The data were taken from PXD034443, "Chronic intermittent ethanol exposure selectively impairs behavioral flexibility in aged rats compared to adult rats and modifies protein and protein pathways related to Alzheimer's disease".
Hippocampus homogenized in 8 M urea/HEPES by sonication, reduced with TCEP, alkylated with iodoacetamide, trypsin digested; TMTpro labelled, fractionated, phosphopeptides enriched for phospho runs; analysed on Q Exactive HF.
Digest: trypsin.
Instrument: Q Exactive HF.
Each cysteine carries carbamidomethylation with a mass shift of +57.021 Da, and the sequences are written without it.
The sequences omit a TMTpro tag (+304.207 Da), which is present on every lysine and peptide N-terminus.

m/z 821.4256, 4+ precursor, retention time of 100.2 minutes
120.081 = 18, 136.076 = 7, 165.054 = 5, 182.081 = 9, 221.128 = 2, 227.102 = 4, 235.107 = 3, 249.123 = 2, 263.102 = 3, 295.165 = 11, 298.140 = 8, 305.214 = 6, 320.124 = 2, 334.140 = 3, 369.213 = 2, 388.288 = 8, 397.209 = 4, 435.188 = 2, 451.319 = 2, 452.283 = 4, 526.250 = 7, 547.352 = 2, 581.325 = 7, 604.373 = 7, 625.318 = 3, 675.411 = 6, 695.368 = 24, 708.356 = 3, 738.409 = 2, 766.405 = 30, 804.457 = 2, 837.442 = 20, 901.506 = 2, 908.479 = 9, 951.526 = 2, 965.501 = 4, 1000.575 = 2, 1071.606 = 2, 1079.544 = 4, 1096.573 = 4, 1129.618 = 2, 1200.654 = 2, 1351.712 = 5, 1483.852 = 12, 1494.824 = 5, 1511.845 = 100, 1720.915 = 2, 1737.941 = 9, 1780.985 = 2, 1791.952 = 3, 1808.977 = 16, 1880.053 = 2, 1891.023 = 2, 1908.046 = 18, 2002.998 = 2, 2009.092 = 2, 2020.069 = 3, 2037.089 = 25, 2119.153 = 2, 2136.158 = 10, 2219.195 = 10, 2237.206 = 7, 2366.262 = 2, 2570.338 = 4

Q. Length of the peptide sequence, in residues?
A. Residue count: 25.

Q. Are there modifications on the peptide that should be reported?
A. Negative.

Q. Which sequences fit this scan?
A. FENAAAGNKPEAVEVTFADFDGVLY
P(correct): 99%
Alternatives: none in contention

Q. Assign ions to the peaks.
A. imm. F 120.08, imm. Y 136.08, y1 182.08, internal TF-CO 221.13, internal PE 227.10, internal DF-CO 235.11, internal TF 249.12, internal DF 263.10, y2 295.17, internal PEA 298.14, tag ion 305.21, internal FDG 320.12, internal FAD 334.14, internal PEAV 397.21, internal TFAD 435.19, b1 452.28, internal PEAVE 526.25, internal NK 547.35, b2 581.33, internal GNK 604.37, internal PEAVEV 625.32, internal AGNK 675.41, b3 695.37, a4 738.41, b4 766.41, b5 837.44, b6 908.48, b7 965.50, b8 1079.54, a9 1483.85, b9-NH3 1494.82, b9 1511.85, b11-NH3 1720.92, b11 1737.94, a12 1780.99, b12-NH3 1791.95, b12 1808.98, a13 1880.05, b13-NH3 1891.02, b13 1908.05, a14 2009.09, b14-NH3 2020.07, b14 2037.09, b15 2136.16, b16-H2O 2219.20, b16 2237.21, b17-H2O 2366.26, b19 2570.34

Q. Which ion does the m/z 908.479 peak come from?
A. The m/z 908.479 peak is b6, meaning the first 6 residues (FENAAA), charge 1+.

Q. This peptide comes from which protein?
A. Actin-related protein 2/3 complex subunit 2 (Arpc2, P85970), residues 19 to 43 (shared; other genes: 1).

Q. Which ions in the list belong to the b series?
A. b1, b2, b3, b4, b5, b6, b7, b8, b9, b11, b12, b13, b14, b15, b16 and b19.

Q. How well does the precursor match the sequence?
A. Taking 821.4258 as the calculated m/z, the error equals -0.3 ppm.